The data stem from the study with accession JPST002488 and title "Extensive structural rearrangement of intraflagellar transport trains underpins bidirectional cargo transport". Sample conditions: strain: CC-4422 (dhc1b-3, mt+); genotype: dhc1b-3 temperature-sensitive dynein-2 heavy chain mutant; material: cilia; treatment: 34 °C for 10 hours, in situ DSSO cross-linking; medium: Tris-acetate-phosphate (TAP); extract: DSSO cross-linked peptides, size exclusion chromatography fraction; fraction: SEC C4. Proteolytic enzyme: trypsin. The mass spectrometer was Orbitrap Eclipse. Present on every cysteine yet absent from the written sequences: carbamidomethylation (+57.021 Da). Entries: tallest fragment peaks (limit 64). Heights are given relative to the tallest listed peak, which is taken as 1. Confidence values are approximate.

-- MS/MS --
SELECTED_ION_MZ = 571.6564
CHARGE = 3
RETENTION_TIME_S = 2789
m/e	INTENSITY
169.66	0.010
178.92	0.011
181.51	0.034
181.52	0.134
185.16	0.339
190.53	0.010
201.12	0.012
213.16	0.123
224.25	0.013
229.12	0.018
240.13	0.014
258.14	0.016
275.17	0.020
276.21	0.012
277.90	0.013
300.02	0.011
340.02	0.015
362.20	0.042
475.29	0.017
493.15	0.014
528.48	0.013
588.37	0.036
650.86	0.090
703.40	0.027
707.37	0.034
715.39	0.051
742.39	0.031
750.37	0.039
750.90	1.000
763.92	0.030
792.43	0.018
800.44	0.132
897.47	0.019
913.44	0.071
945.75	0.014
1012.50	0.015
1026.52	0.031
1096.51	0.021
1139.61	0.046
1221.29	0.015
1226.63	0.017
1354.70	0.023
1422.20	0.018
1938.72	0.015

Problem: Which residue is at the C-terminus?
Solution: Lysine (K).

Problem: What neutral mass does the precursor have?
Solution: 1711.947 Da, obtained as 3 × (m/z − 1.00728).

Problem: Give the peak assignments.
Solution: 750.90 (y13^2), 185.16 (a2), 800.44 (y14^2), 213.16 (b2), 650.86 (y11^2), 715.39 (y12^2), 362.20 (y3), 588.37 (y5), 742.39 (y13-NH3^2), 703.40 (y6), 275.17 (y2), 897.47 (b8), 229.12 (int. EV), 475.29 (y4), 258.14 (y2-NH3), 201.12 (int. LS)

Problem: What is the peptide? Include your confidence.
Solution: LVAEVRDNLDLLSQK - 0.99

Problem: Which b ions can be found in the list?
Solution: b2 and b8.

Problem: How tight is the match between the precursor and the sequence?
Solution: The calculated m/z comes out at 571.6562, for an error of +0.3 ppm.